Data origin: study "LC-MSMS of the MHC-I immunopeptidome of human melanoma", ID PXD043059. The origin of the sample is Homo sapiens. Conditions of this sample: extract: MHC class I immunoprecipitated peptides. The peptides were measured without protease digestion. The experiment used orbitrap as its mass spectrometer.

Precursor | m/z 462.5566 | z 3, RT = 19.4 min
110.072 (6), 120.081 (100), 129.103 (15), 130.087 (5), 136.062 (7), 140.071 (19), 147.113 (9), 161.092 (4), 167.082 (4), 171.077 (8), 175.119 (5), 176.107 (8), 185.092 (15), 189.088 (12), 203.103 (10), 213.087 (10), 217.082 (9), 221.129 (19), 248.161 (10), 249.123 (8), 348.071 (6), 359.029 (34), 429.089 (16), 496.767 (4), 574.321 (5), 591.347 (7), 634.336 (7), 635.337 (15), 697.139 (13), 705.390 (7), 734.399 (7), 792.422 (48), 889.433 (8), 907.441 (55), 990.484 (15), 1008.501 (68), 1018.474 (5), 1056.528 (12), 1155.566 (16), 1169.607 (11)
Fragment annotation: 120.081: F immonium; 1008.501: y9; 907.441: y8; 792.422: y7; 221.129: TF-CO internal; 1155.566: y10; 990.484: y9-H2O; 129.103: y1-H2O; 189.088: TD-CO internal; 248.161: y2; 213.087: b2-H2O; 203.103: a2; 217.082: TD internal; 147.113: y1; 249.123: TF internal; 889.433: y8-H2O; 591.347: y5; 705.390: y6; 574.321: y5-NH3; 130.087: y1-NH3
Shortlist:
  ETFTDSNQSKTK [99%]
Error: +0.7 ppm
Bonds covered: 8 of 11
Protein match: Tyrosine-protein phosphatase non-receptor type 13 (PTPN13, Q12923)
Location: 1294-1305
Precursor neutral mass: 1384.648 Da
Order taken from the database: E1-T2, Q8-K10